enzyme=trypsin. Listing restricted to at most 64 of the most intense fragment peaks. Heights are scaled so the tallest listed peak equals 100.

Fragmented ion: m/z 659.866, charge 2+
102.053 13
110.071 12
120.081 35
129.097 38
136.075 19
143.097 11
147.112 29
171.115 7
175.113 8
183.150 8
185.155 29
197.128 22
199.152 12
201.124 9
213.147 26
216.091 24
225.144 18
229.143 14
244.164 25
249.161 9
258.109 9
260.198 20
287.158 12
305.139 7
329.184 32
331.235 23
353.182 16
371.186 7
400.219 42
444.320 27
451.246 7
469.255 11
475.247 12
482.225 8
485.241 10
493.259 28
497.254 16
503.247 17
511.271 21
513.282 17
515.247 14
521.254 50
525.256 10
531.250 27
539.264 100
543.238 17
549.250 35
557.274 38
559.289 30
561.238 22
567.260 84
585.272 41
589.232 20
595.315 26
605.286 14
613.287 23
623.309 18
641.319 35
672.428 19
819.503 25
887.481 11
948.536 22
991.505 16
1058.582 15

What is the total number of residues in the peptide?
The peptide has 11 residues.

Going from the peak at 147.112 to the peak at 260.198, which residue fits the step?
Between the peaks lies a gap of 113.086, matching leucine or isoleucine (L/I), for which the residue mass is 113.084.

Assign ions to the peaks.
147.112  y1+
260.198  y2+
331.235  y3+
444.320  y4+
672.428  y6+
819.503  y7+
948.536  y8+
371.186  b3+
1058.582  y9-H2O+
353.182  b3-H2O+
482.225  b4-H2O+
102.053  a1+
120.081  imm(F)

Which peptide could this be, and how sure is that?
1. ELQEFLDLAIK (99%)

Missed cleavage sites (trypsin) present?
No missed sites.

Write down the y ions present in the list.
y1, y2, y3, y4, y6, y7 and y8.

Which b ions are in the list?
b3.

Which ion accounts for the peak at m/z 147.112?
m/z 147.112 is y1+: the last residue (K), charge 1+.